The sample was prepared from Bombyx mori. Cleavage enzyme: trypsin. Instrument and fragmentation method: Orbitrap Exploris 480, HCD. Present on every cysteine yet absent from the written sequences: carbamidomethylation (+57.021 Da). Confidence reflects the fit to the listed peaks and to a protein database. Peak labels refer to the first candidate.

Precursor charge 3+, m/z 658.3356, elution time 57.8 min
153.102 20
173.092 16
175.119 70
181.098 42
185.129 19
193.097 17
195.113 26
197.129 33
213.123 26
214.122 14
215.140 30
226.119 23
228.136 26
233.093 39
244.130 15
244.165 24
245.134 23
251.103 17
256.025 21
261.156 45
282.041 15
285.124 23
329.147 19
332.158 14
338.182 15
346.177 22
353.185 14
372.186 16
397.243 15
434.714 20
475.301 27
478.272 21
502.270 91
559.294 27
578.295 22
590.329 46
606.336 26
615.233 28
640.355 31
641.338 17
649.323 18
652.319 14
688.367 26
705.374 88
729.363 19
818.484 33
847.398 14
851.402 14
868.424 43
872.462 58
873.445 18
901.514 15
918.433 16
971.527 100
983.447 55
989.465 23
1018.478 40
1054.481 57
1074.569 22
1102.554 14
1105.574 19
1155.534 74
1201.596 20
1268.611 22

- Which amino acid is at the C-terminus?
  Arginine, written R.

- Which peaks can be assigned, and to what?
  175.119 y1 | 475.301 y4 | 590.329 y5 | 353.185 y6++ | 868.424 y7 | 434.714 y7++ | 983.447 y8 | 1054.481 y9 | 1155.534 y10 | 1268.611 y11 | 606.336 b5 | 818.484 b7 | 1105.574 b10 | 851.402 y7-NH3 | 502.270 b4-NH3 | 688.367 b6-NH3 | 901.514 b8-H2O

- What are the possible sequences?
  KLYNSVITADYDDATKR 0.99

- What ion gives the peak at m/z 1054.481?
  The peak at m/z 1054.481 belongs to y9, i.e. the last 9 residues (ADYDDATKR), charge 1+.

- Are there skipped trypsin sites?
  2 (after K1 and K16).

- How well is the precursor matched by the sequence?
  Theoretical m/z = 658.3373, thus error = -2.6 ppm.

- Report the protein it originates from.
  30K protein 15 (101746088, H9B448), residues 32 to 48 (not unique: other genes encoding it, 1).